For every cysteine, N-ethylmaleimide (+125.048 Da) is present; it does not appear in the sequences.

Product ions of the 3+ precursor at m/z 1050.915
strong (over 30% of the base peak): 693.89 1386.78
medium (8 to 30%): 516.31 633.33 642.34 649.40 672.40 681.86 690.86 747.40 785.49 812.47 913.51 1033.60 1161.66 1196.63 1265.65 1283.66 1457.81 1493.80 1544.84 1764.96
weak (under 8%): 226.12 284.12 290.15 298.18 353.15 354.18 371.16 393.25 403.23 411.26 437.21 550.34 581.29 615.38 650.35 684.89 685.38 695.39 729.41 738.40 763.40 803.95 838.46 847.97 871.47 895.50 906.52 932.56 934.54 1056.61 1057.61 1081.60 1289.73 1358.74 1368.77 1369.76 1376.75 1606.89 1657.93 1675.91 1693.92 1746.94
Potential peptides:
1. VLLSHVYTPADSPLISAPQQTFLGVLLDR | 0.99
Modified residues: none
Chemical formula: C145H232N36O42
Monoisotopic mass: 3149.7125 Da
Intensity explained: 94%
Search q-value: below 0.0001
Source protein: HECT-type E3 ubiquitin transferase (HUWE1, X2JF73)
Position in protein: 2282-2310
Taxon: Drosophila melanogaster
Fragment annotation: 226.12: int PQ; 284.12: int PAD; 290.15: y2; 298.18: int SPL; 354.18: int PQQ; 371.16: int PADS; 393.25: y7++; 403.23: y3; 411.26: int SPLI; 516.31: y4; 550.34: b5; 581.29: int PADSPL; 615.38: y5; 633.33: b12-H2O++; 642.34: b12++; 649.40: b6; 672.40: y6; 681.86: b13-H2O++; 684.89: y12-H2O++; 685.38: y12-NH3++; 690.86: b13++; 693.89: y12++; 729.41: y13++; 738.40: b14-H2O++; 747.40: b14++; 785.49: y7; 803.95: b15++; 812.47: b7; 838.46: b16-H2O++; 895.50: b8-H2O; 913.51: b8; 932.56: y8; 934.54: y17++; 1033.60: y9; 1081.60: b10; 1161.66: y10; 1196.63: b11; 1265.65: b12-H2O; 1283.66: b12; 1289.73: y11; 1368.77: y12-H2O; 1369.76: y12-NH3; 1386.78: y12; 1457.81: y13; 1493.80: b14; 1544.84: y14; 1606.89: b15; 1657.93: y15; 1675.91: b16-H2O; 1693.92: b16; 1746.94: b17-H2O; 1764.96: b17

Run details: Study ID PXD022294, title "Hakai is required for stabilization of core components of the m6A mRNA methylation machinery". The sample under study is from Drosophila melanogaster. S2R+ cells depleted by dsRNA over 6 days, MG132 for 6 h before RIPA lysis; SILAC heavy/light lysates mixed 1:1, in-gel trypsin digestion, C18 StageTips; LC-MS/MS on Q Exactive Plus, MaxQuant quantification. Experimental condition: strain: S2R+; material: cells; genotype: control knockdown (lacZ dsRNA). The sample was digested using trypsin. Acquired on Q Exactive Plus with HCD.